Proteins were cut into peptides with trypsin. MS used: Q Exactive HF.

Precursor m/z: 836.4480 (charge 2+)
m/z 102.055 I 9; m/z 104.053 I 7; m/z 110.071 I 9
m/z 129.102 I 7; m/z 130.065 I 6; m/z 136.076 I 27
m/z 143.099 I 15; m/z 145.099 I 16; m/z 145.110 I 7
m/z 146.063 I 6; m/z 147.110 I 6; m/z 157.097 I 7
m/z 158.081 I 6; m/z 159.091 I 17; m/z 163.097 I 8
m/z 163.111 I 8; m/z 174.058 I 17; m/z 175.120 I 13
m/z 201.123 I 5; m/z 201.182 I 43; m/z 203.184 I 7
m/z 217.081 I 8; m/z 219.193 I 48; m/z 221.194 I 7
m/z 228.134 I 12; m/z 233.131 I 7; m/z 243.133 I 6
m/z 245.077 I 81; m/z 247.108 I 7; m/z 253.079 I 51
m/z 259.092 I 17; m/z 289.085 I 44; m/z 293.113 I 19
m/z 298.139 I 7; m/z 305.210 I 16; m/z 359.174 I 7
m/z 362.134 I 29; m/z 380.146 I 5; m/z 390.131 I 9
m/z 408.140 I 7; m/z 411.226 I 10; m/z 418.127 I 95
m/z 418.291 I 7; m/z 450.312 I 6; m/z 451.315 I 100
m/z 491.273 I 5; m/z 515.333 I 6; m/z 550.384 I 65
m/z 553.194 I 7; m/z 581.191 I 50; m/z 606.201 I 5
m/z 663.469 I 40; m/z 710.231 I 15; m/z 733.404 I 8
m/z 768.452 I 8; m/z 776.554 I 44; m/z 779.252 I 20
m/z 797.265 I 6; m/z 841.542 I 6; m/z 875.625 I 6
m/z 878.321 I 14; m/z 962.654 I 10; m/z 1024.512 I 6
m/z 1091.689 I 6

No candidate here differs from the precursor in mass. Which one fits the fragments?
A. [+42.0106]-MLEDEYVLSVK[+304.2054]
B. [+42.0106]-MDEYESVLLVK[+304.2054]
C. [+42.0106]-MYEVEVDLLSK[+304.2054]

It's B: [+42.0106]-MDEYESVLLVK[+304.2054]. Match counts for b and y ions: 3 for A, 13 for B and 2 for C.

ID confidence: 0.99
Peak annotations:
451.315	y1
550.384	y2
663.469	y3
776.554	y4
875.625	y5
962.654	y6
1091.689	y7
174.058	b1
289.085	b2
418.127	b3
581.191	b4
710.231	b5
797.265	b6
779.252	b6-H2O
878.321	b7-H2O
146.063	a1
390.131	a3
553.194	a4
217.081	internal ES
245.077	internal DE
293.113	internal EY
362.134	internal YES-H2O
380.146	internal YES
408.140	internal DEY
102.055	imm(E)
104.053	imm(M)
136.076	imm(Y)
305.210	tag ion